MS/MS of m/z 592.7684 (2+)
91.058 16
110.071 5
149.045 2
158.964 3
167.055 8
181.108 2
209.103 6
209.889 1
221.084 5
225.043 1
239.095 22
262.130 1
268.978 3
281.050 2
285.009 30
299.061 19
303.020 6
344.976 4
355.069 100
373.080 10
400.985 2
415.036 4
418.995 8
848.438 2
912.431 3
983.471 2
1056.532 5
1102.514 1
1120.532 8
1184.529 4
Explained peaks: b2 +HA (209.10), y8-CH4SO (912.43), y9-CH4SO (983.47), b3-H2O (262.13), a2 (181.11), prec (1184.53), imm(H) (110.07)
Proposed sequence: HAAEAHVM[+15.9949]M[+15.9949]R
Confidence: 0.60
Alternative assignments: other, 0.40
Precursor neutral mass: 1183.522 Da

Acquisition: Sample species: Nitrososphaera viennensis EN76. The study characterises the membrane protein complexes of the ammonia-oxidizing archaeon Nitrososphaera viennensis to determine the subunit composition of the ammonia monooxygenase (AMO) complex. Membrane proteins from bioreactor-grown cells were separated by blue native PAGE, and gel bands were analysed by proteomics. The main AMO band was further resolved by SDS-Tricine-PAGE, and an AmoC band was digested with trypsin, chymotrypsin or GluC to distinguish AmoC homologs. Enzyme: trypsin. Acquisition instrument: Q Exactive HF. The software merged each recognised isotope cluster into one peak at charge 1.